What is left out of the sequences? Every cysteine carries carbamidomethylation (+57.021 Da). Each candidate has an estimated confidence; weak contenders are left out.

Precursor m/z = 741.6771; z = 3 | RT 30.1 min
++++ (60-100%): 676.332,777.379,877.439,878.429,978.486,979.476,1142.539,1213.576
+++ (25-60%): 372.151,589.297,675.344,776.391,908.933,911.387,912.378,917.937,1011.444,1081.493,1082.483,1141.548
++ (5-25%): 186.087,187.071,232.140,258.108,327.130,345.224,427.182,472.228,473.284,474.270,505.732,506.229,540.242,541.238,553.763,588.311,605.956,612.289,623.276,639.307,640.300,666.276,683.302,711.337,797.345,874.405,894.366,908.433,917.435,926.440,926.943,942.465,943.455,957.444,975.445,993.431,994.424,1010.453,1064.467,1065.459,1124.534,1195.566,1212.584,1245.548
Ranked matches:
* ADANPDVNN[+0.9840]VAYTTTSN[+0.9840]QLGR, 40%
* ADANPDVNNVAYTTTSN[+0.9840]Q[+0.9840]LGR, 15%
* ADANPDVNN[+0.9840]VAYTTTSNQ[+0.9840]LGR, 10%
* ADANPDVN[+0.9840]NVAYTTTSN[+0.9840]QLGR, 10%
* something unlisted, 25%
Annotation, assuming the first:
186.087 internal AN
187.071 b2+
232.140 y2+
258.108 b3+
327.130 internal NPD
345.224 y3+
372.151 b4+
473.284 y4+
588.311 y5+
666.276 b7-NH3+
675.344 y6+
683.302 b7+
776.391 y7+
797.345 b8+
877.439 y8+
894.366 b9-H2O+
912.378 b9+
917.435 y17-H2O++
917.937 y17-NH3++
926.440 y17++
926.943 y17++ M+1
978.486 y9+
993.431 b10-H2O+
994.424 b10-NH3+
1010.453 y19-NH3++
1011.444 b10+
1064.467 b11-H2O+
1065.459 b11-NH3+
1082.483 b11+
1124.534 y10-NH3+
1141.548 y10+
1195.566 y11-NH3+
1212.584 y11+
1245.548 b12+

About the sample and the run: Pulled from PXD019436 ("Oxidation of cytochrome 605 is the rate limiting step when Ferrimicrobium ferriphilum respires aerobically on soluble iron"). Organism: Ferrimicrobium acidiphilum DSM 19497. The sample: strain: DSM 19497; material: cells. Protease for the digest: trypsin. Acquired on Orbitrap Fusion with HCD.